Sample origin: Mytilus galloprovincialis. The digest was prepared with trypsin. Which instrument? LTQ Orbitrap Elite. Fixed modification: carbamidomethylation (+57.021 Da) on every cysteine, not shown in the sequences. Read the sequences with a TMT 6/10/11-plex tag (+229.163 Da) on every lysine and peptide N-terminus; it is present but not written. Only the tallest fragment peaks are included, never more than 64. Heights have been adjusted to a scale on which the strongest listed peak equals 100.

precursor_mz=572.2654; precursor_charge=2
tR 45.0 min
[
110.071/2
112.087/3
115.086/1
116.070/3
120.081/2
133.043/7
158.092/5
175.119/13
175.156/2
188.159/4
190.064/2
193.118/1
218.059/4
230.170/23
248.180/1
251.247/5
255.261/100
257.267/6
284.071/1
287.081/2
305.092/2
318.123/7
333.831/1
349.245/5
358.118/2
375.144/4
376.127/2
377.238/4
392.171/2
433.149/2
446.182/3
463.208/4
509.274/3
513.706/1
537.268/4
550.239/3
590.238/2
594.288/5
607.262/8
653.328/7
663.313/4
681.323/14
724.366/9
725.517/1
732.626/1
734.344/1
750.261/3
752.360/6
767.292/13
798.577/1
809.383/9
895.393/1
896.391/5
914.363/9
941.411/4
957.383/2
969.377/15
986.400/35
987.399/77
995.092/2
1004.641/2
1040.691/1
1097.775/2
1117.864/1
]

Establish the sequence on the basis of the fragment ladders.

The 2+ precursor ion, m/z 572.2654, has neutral mass 1142.516 Da.

y series, reading in from the C-terminus, initial value water plus a proton (19.018):
y1 175.119: +156.101 = R
y3 392.171: +217.052 = possibly C(+57.02) + G (order not shown)
y4 463.208: +71.037 = A
y5 550.239: +87.031 = S
y6 607.262: +57.023 = G
y7 767.292: +160.030 = C(+57.02)
MH+ - last y ion: 376.23 = F with the terminal +229.16

Reading the b ions from the N-terminus, with a proton (1.007) as the start:
b1 377.238: +376.231 = F with the terminal +229.16
b2 537.268: +160.030 = C(+57.02)
b3 594.288: +57.020 = G
b4 681.323: +87.035 = S
b5 752.360: +71.037 = A
b6 809.383: +57.023 = G
From the final b ion to the full peptide (MH+, water subtracted): 316.13 = possibly C(+57.02) + R (order not shown)

Given the precursor mass, the b ion at 809.383 and the y ion at 175.119 break bonds that are 160.03 apart: C(+57.02)

The peptide that matches is FCGSAGCR, with a calculated mass of 1142.516 Da.

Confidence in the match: 99%
Assignments:
y1+	175.12
y3+	392.17
y4+	463.21
y5+	550.24
y6+	607.26
y7+	767.29
b1+	377.24
b2+	537.27
b3+	594.29
b4+	681.32
b5+	752.36
b6+	809.38
y1-NH3+	158.09
y2-NH3+	318.12
y3-NH3+	375.14
y4-NH3+	446.18
y6-NH3+	590.24
y7-NH3+	750.26
b4-H2O+	663.31
b5-H2O+	734.34
a1+	349.25
a2+	509.27
a4+	653.33
a5+	724.37
CGS-H2O internal	287.08
CGS internal	305.09
CGSA internal	376.13
imm R-NH3	112.09
imm F	120.08
imm C(cam)	133.04
tag ion	230.17